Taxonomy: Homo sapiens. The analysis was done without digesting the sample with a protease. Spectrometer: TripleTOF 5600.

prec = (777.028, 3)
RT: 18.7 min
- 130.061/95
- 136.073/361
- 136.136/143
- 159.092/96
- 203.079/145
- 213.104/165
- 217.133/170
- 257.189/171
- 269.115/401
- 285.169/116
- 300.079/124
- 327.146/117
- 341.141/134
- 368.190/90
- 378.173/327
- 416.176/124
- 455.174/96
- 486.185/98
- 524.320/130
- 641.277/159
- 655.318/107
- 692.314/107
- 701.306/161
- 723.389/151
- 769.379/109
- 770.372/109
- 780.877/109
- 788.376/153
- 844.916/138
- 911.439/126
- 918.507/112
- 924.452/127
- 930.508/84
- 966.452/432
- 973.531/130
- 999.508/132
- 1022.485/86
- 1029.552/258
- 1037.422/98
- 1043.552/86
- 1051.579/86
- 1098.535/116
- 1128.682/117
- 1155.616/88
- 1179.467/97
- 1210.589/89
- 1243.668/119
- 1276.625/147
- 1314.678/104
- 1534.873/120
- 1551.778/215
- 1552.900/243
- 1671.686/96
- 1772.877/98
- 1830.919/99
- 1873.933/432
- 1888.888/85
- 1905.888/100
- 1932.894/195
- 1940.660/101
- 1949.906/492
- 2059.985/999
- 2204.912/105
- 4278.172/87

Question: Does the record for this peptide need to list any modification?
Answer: None to report.

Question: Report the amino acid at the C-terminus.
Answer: That is serine (S).

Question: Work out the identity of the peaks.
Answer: {"imm. Y": 136.07, "imm. W": 159.09, "y2": 269.12, "internal-TEF": 378.17, "y4": 455.17, "b5": 524.32, "y5": 641.28, "b13++": 723.39, "b14++": 780.88, "b15++": 844.92, "b17++": 966.45, "b18-NH3++": 1022.49, "b9": 1029.55, "b10": 1128.68, "b11": 1243.67}

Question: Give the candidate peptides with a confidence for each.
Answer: LPGQKTEFKVDSDDQWGEYS
ID confidence: confident

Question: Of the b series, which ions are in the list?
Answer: b5, b9, b10, b11, b13, b14, b15 and b17.